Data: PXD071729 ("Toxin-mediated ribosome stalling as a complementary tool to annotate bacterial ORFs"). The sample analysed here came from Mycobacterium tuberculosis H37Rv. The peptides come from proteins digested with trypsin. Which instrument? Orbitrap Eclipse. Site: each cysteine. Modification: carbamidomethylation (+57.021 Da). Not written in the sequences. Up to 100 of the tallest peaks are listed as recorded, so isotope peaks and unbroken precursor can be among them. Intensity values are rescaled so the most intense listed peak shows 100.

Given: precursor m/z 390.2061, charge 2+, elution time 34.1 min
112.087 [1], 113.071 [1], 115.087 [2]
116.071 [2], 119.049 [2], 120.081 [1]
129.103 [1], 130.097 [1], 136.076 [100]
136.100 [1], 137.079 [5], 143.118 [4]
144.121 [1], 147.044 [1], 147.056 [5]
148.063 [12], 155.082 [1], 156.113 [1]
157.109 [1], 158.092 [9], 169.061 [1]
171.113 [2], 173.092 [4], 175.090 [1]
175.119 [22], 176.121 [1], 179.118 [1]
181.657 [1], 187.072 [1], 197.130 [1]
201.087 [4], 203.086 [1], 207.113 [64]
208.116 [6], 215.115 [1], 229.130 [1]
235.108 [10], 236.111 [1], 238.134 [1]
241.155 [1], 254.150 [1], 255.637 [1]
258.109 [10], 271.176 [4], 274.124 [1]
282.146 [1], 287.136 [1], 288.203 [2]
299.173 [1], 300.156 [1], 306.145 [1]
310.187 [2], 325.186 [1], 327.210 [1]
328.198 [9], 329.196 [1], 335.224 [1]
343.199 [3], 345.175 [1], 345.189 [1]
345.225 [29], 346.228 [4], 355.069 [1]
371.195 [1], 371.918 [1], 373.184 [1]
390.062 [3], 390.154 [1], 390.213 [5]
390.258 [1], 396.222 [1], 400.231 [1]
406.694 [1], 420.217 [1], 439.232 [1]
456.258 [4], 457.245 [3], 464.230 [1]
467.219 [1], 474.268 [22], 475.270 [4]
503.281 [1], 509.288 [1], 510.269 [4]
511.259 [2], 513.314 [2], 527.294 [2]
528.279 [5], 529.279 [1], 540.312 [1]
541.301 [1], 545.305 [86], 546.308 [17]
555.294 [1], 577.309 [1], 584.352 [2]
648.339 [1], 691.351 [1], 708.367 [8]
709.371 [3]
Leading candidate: AYAEGLR
Confidence: 0.99
Lower-ranked matches: nothing close
Modified residues: none
Elemental formula: C34H54N10O11
Neutral mass: 778.398 Da
Fragment annotation:
R-NH3 immonium	112.09
Y immonium	136.08
Y immonium isotope	137.08
internal GL-CO	143.12
internal GL-CO isotope	144.12
y1-H2O	157.11
y1-NH3	158.09
internal EG-H2O	169.06
internal GL	171.11
internal AE-CO	173.09
y1	175.12
y1 isotope	176.12
internal EG	187.07
internal AE	201.09
a2	207.11
a2 isotope	208.12
b2	235.11
b2 isotope	236.11
internal AEG	258.11
y2-NH3	271.18
internal EGL-H2O	282.15
y2	288.20
internal EGL	300.16
b3	306.15
y3-NH3	328.20
y3	345.23
y3 isotope	346.23
internal AEGL	371.20
y4-H2O	456.26
y4-NH3	457.25
y4	474.27
y4 isotope	475.27
y5-H2O	527.29
y5-NH3	528.28
y5-NH3 isotope	529.28
y5	545.31
y5 isotope	546.31
y6	708.37
y6 isotope	709.37